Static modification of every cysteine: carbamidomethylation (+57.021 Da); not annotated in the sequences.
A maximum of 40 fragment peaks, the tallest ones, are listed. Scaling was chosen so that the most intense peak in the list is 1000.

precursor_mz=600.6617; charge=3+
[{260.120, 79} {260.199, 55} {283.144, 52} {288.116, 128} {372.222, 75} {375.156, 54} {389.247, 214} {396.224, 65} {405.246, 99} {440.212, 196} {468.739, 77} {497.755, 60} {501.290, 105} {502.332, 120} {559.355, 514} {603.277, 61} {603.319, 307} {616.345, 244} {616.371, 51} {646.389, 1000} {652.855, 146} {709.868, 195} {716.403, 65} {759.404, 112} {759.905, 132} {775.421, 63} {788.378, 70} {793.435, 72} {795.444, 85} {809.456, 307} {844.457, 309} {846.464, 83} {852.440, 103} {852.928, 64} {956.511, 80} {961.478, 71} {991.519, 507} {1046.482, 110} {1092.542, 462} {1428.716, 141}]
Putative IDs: {"KLYPNIDFYSGITLR": "high"}
Precursor mass error: +0.8 ppm
Share of listed intensity explained: 55%
Bonds covered: 8 of 14
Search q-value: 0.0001
Protein: Citrate synthase (CCNA_01983, A0A0H3C985)
Residues: 355-369
Stretches of unproven order: K1-Y3, P4-N5, I6-D7, T13-R15
Peak assignments: 389.247 -> y3 | 502.332 -> y4 | 559.355 -> y5 | 646.389 -> y6 | 809.456 -> y7 | 956.511 -> y8 | 405.246 -> b3 | 616.345 -> b5 | 844.457 -> b7 | 991.519 -> b8 | 372.222 -> y3-NH3 | 396.224 -> y7-H2O²⁺ | 440.212 -> int PNID

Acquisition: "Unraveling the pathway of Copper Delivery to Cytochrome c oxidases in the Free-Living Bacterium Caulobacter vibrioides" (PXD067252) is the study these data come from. Biological source: Caulobacter vibrioides NA1000. Experimental condition: strain: NA1000; material: whole cells. Enzymatic digestion was performed using trypsin. Instrument used: timsTOF Pro.